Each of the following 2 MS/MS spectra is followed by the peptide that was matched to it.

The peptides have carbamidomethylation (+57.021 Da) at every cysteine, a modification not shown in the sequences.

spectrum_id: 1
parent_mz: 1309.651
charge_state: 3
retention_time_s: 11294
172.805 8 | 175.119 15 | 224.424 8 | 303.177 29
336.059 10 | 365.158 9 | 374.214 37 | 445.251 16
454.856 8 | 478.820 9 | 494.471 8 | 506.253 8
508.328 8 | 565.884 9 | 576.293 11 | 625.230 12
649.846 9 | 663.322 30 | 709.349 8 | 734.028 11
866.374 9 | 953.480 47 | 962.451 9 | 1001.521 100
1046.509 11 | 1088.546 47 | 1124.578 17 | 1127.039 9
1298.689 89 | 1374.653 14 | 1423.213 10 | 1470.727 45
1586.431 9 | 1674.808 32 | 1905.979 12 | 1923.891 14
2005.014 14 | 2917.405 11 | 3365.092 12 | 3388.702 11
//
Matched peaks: y1 +R = 175.119 | y2 +Q = 303.177 | y3 +A = 374.214 | y4 +A = 445.251 | y5 +M = 576.293 | y6 +S = 663.322 | y9 +PLQ = 1001.521 | y10 +S = 1088.546 | y12 +PL = 1298.689 | y12++ = 649.846 | y14 +GD = 1470.727 | y16 +GF = 1674.808 | b17 = 1905.979 | b17++ = 953.480 | b18 +V = 2005.014 | b20++ +TM[Oxidation] = 1127.039 | b9-NH3 = 1046.509 | b12-NH3 = 1374.653
Leading candidate: QTIAHQQQQLTNLQMAAVTM[Oxidation]GFGDPLSPLQSMAAQR
Posterior probability: 90%

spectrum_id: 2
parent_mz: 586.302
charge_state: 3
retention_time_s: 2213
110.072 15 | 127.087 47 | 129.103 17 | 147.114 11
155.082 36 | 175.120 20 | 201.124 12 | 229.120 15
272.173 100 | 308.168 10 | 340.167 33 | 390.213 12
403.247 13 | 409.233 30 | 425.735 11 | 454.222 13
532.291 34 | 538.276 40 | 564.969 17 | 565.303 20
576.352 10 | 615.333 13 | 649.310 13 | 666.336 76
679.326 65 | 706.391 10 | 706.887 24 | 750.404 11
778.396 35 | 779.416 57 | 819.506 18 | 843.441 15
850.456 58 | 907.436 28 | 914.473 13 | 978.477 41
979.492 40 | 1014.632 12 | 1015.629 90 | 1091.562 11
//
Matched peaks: y1 +R = 175.120 | y2 +P = 272.173 | y3 +H = 409.233 | y4 +E = 538.276 | y5 +Q = 666.336 | y6 +L = 779.416 | y6++ = 390.213 | y7 +A = 850.456 | y7++ = 425.735 | y8 +E = 979.492 | b3 +RVF = 403.247 | b4 +E = 532.291 | b5 +M[Oxidation] = 679.326 | b5++ = 340.167 | b6 +V = 778.396 | b7 +E = 907.436 | b7++ = 454.222 | b8 +A = 978.477 | b9 +L = 1091.562 | y5-NH3 = 649.310 | b5-CH4SO = 615.333 | b7-CH4SO = 843.441 | b8-CH4SO = 914.473 | a6 = 750.404 | prec-CH4SO+++ = 564.969 | int(VE-CO) = 201.124 | int(VE) = 229.120 | imm H = 110.072 | prec-CH4SO+++ isotope = 565.303
Leading candidate: RVFEM[Oxidation]VEALQEHPR
Posterior probability: 99%

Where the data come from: Source species: Homo sapiens. The digest was prepared with trypsin. The method of fragmentation was HCD.